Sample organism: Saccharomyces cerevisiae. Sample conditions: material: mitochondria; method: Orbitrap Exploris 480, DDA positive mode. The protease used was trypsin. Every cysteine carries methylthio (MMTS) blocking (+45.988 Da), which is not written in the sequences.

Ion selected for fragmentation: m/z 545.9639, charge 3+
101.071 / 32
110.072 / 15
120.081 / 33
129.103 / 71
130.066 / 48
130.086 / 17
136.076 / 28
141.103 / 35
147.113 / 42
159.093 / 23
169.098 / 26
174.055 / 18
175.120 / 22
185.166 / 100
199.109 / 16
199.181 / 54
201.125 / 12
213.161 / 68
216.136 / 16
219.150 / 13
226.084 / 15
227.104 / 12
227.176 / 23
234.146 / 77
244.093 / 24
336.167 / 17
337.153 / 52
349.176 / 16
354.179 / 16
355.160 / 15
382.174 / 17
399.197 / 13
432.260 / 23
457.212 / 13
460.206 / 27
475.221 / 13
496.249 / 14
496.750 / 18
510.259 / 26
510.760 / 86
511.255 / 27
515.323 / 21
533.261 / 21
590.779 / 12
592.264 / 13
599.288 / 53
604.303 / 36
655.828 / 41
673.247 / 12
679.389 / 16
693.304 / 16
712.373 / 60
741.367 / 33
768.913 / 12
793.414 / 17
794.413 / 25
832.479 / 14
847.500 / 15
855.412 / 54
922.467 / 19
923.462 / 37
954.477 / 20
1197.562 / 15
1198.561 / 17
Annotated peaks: {"175.120": "y1", "432.260": "y4", "604.303": "y6", "741.367": "y7", "855.412": "y8", "954.477": "y9", "1197.562": "y11", "599.288": "y11++", "655.828": "y12++", "712.373": "y13++", "768.913": "y14++", "213.161": "b2", "533.261": "y10-NH3++", "590.779": "y11-NH3++", "185.166": "a2", "101.071": "Q immonium", "110.072": "H immonium", "1198.561": "y11 isotope"}
Best match: VLLIDQVNHGDSAVR, probability 99%
Mods: none; Calculated monoisotopic mass: 1634.8740 Da; Error: -2.5 ppm; Explained intensity: 35%; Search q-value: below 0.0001; Observed mass: 1634.870 Da